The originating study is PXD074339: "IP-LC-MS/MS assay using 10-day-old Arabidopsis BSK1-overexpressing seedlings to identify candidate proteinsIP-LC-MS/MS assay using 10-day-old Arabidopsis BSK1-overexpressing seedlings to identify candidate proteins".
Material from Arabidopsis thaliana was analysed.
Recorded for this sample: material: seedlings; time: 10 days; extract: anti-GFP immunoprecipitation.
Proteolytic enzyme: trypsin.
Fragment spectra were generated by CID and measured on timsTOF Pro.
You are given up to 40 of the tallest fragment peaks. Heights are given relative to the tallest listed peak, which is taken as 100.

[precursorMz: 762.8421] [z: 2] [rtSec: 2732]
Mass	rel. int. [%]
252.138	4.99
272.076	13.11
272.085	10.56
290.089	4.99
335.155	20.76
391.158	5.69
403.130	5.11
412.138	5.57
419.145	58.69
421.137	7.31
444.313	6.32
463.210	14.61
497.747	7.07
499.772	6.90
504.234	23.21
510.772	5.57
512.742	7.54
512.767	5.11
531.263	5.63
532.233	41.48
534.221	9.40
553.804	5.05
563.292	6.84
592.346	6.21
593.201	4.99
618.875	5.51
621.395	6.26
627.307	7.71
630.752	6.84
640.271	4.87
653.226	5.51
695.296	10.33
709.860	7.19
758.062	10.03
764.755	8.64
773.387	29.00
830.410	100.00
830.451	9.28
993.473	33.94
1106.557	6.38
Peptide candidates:
- C[Carbamidomethyl]Q[Ammonia-loss]FLYGPNVQC[Carbamidomethyl]R: 0.75
- none of these: 0.25
Measured neutral mass: 1523.670 Da
Interpreted peaks:
- b(2), 272.076
- y(2), 335.155
- b(3), 419.145
- y(3), 463.210
- a(4), 504.234
- b(4), 532.233
- b(5), 695.296
- y(6), 773.387
- y(7), 830.410
- y(8), 993.473
- y(9), 1106.557